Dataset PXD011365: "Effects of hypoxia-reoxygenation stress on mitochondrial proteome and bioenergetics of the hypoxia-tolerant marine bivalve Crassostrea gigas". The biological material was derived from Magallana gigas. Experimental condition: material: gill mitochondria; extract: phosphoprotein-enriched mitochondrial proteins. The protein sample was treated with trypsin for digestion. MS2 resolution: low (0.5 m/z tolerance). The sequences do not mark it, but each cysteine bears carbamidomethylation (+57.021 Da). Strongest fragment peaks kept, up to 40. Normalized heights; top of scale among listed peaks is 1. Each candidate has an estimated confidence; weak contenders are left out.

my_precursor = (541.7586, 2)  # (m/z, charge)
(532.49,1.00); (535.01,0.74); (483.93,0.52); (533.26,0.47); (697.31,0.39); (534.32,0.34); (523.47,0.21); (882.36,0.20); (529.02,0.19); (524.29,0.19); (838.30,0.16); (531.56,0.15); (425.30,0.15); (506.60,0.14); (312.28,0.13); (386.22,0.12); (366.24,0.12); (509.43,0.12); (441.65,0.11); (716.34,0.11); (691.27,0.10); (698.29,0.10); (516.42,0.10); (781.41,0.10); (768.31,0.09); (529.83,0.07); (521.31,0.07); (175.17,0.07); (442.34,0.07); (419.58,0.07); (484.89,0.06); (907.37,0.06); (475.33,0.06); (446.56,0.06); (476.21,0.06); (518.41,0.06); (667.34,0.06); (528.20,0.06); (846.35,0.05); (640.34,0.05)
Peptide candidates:
1. LSNAYEETR 0.99
Mods: none
Precursor mass error: -1.3 ppm
Explained intensity: 31%
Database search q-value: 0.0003
Taxon: Magallana gigas
Observed mass: 1081.503 Da
Peak identities: {"175.17": "y1", "697.31": "y5", "768.31": "y6", "882.36": "y7", "441.65": "y7 2+", "386.22": "b4", "521.31": "a5", "532.49": "prec-H2O 2+", "698.29": "y5 isotope"}